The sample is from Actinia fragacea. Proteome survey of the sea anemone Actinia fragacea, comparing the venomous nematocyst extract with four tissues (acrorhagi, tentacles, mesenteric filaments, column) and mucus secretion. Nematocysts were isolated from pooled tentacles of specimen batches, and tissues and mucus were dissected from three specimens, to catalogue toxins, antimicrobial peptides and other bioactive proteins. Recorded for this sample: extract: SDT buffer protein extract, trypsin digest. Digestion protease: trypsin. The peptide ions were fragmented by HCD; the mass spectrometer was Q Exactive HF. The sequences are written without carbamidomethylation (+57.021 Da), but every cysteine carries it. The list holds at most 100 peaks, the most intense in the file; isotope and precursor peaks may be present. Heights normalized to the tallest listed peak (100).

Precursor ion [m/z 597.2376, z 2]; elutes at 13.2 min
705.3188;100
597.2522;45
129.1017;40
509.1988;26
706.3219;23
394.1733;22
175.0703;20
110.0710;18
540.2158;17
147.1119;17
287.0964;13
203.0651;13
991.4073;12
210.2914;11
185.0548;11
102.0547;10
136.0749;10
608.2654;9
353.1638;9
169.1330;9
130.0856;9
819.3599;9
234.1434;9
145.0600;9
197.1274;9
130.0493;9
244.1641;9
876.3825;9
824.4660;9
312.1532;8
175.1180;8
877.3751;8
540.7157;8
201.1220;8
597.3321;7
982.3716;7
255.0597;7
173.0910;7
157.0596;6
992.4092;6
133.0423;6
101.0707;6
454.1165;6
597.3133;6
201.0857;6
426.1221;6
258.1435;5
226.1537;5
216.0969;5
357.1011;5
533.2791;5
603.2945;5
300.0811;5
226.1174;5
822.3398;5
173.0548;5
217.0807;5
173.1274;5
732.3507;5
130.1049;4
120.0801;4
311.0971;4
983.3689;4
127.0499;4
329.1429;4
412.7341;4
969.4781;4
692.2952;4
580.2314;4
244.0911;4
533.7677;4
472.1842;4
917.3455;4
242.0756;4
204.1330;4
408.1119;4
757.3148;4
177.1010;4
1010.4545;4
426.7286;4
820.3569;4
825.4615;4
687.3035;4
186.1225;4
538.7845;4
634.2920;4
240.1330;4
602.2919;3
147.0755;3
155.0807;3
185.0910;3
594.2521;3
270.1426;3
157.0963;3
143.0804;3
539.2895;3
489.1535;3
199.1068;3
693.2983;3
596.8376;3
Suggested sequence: DSN(deam)GNPVDCSK [confident, 99%]
Modified residues: deamidation on N3
Formula: C45H72N14O22S
Calculated mass: 1192.4666 Da
Precursor error: -5.0 ppm
Intensity explained: 47%
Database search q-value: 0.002
From protein: Uncharacterized protein LOC116299336 (LOC116299336, A0A6P8I9C2)
Residues: 611-621
Neutral mass: 1192.461 Da
Fragment ions:
- 129.10: y_1-H2O
- 130.09: y_1-NH3
- 130.10: y_1-H2O isotope
- 133.04: imm. C(cam)
- 147.11: y_1
- 175.07: a_2
- 185.05: b_2-H2O
- 203.07: b_2
- 234.14: y_2
- 287.10: internal N(deam)GN
- 300.08: b_3-H2O
- 312.15: internal PVD
- 353.16: y_6 2+
- 357.10: b_4-H2O
- 394.17: y_3
- 472.18: internal PVDC
- 489.15: b_5
- 509.20: y_4
- 608.27: y_5
- 687.30: y_6-H2O
- 705.32: y_6
- 706.32: y_6 isotope
- 819.36: y_7
- 820.36: y_7 isotope
- 876.38: y_8
- 991.41: y_9
- 992.41: y_9 isotope